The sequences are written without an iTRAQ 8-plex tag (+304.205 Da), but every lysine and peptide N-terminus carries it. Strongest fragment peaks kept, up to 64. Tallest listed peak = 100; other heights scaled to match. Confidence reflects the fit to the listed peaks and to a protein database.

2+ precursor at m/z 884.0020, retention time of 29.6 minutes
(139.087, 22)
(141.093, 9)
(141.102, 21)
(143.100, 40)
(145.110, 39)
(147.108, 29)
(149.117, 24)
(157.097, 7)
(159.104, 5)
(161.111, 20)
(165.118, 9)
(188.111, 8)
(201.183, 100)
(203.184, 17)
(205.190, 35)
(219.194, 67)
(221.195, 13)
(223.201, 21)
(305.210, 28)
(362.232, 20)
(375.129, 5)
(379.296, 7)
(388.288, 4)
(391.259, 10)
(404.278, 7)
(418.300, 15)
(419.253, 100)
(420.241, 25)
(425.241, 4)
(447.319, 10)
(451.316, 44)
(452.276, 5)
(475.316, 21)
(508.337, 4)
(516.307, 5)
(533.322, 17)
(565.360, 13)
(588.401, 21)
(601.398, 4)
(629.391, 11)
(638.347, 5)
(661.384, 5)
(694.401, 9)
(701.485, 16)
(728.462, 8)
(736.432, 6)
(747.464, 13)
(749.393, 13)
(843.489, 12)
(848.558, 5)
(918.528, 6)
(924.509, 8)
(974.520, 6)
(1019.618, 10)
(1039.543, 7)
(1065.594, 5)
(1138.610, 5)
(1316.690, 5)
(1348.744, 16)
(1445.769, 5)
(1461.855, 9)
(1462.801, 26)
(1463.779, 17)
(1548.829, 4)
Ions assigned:
tag ion	305.210
a1+	391.259
b1+	419.253
int PLVD	425.241
y1+	451.316
b2+	516.307
y2+	565.360
a3+	601.398
b3+	629.391
y3+	694.401
b4+	728.462
b5+	843.489
y5+	924.509
b6+	974.520
y6+	1039.543
y7+	1138.610
b9+	1316.690
y9+	1348.744
Putative IDs:
1. NPLVDMVENK, firm, 99%
Theoretical neutral mass: 1765.9858 Da; Cleavages seen: 9 of 9; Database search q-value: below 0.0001; Source protein: Twinfilin-1 (A0A3Q1F0B6); Protein positions: 278-287; Residues whose order the peaks leave open: none

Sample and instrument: Organism(s): Acanthochromis polyacanthus. The sample: material: whole brain; time: juvenile, 5 weeks old; extract: protein, tryptic peptides, SCX fractionated; mixed channels: control and elevated CO2 (short-term, long-term, inter-generational) for sensitive and tolerant parental phenotypes. Enzyme: trypsin. Instrument for these spectra: Q Exactive HF.